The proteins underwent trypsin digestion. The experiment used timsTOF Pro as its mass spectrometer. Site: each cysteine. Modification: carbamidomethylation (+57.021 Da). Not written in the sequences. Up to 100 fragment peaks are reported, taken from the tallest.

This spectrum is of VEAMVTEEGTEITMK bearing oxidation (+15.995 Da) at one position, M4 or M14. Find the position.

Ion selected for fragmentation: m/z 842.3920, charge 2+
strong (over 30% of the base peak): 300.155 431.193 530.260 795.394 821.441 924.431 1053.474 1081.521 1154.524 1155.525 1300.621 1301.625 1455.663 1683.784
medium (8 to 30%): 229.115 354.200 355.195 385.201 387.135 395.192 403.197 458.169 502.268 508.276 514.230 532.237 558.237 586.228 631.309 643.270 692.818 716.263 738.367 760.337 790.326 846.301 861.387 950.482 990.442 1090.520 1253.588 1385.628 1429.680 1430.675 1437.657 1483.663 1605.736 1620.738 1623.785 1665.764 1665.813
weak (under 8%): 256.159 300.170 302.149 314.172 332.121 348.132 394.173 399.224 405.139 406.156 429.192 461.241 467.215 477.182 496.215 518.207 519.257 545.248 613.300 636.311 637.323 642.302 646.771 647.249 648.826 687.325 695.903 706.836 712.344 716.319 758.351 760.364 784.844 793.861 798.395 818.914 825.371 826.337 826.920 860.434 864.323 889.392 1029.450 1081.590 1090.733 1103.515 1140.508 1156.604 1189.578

With the modification on M14 there is a fit to b4 at 431.193, y7 at 795.394 and y10 at 1154.524; with it on M4 there is not. The residue carrying it is M14: VEAMVTEEGTEITM[Oxidation]K.

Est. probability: 99%
Identified fragments: b2 at 229.115 | b3 at 300.155 | y3 at 395.192 | a4 at 403.197 | b4 at 431.193 | a5 at 502.268 | y4 at 508.276 | b5 at 530.260 | b6-18 at 613.300 | b6 at 631.309 | y5 at 637.323 | y12(2+) at 692.818 | y6 at 738.367 | b7 at 760.364 | y7 at 795.394 | y8-64 at 860.434 | b8 at 889.392 | y8 at 924.431 | b10-18 at 1029.450 | y9 at 1053.474 | y10-64 at 1090.520 | y10 at 1154.524 | y11 at 1253.588 | y13-18 at 1437.657 | y13 at 1455.663 | precursor at 1683.784
Probable second peptide in the scan: EM[Oxidation]QAQMEPYTAEIK [z=2] - b3 at 405.139 | y7 at 821.441 | b7 at 864.323 | y8 at 950.482 | y9 at 1081.521